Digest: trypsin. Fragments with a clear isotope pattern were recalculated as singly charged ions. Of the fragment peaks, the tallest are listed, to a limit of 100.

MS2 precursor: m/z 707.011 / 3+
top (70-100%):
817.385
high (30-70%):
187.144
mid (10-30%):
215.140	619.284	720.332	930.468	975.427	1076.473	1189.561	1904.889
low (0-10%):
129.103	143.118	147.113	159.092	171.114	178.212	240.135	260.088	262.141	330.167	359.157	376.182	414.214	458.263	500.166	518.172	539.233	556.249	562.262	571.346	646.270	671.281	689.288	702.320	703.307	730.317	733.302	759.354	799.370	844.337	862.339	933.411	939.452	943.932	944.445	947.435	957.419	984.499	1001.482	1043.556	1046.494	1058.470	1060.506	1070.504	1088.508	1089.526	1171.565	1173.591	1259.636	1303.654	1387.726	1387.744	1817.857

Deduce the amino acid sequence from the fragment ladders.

From precursor m/z 707.011 and charge 3+, the neutral mass comes to 2118.011 Da.

y series, read from the C-terminus, starting from water plus a proton (19.018):
y1 147.113: +128.095 = K
y2 262.141: +115.028 = D
y3 376.182: +114.041 = N
y4 562.262: +186.080 = W
y5 619.284: +57.022 = G
y6 720.332: +101.048 = T
y7 817.385: +97.053 = P
y8 930.468: +113.083 = L/I
y9 1043.556: +113.088 = L/I
y11 1259.636: +216.080 = a gap consistent with D + T, or E + S
y12 1387.726: +128.090 = K
y(n) 1817.857: +430.131 = an unassigned stretch
y(n) 1904.889: +87.032 = S
Last y ion to MH+: 214.13 = a gap consistent with L/I + T

b series | from N-terminus | start H+ (1.007):
b2 215.140: +214.133 = a gap consistent with L/I + T
b(n) 947.435: +732.295 = an unassigned stretch
b(n) 1076.473: +129.038 = E
b(n) 1189.561: +113.088 = L/I

Joining the ladders at b 947.435 and y 1259.636: 87.05 = S

Putting the steps together: <214.133>S<430.131>KSELLPTGWNDK. This is not a full sequence. L stands for leucine or isoleucine, which have the same mass.

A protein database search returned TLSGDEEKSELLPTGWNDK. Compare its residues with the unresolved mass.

Gap 214.133 -> TL (214.132)
Gap 430.131 -> GDEE (430.134)
Calculated mass 2118.012 Da; observed 2118.011 Da.

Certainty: 99%
Fragment ions: 147.11: y1 | 262.14: y2 | 376.18: y3 | 562.26: y4 | 619.28: y5 | 720.33: y6 | 817.39: y7 | 930.47: y8 | 1043.56: y9 | 1259.64: y11 | 1387.73: y12 | 1817.86: y16 | 1904.89: y17 | 215.14: b2 | 947.44: b9 | 1076.47: b10 | 1189.56: b11 | 129.10: y1-18 | 359.16: y3-17 | 702.32: y6-18 | 703.31: y6-17 | 799.37: y7-18 | 1058.47: b10-18 | 187.14: a2 | 260.09: internal SGD | 330.17: internal SEL | 458.26: internal KSEL | 556.25: internal PTGWN | 671.28: internal PTGWND | 159.09: imm W